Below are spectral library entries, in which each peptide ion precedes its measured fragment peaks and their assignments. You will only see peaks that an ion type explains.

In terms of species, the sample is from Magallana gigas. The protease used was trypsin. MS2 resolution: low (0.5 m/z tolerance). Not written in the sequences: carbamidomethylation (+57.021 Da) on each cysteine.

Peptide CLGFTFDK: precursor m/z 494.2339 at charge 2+
1) 726.4  3 "b6+"
2) 715.3  31 "y6+ 13C"
3) 714.3  100 "y6+"
4) 658.4  4 "y5+ 13C"
5) 657.3  10 "y5+"
6) 511.3  3 "y4+ 13C"
7) 510.2  14 "y4+"
8) 485.3  94 "precursor-H2O++"
9) 409.3  8 "y3+"
10) 331.2  7 "b3+"
11) 274.1  19 "b2+"
12) 262.2  3 "y2+"
13) 246.1  42 "a2+"
Reliability: 99%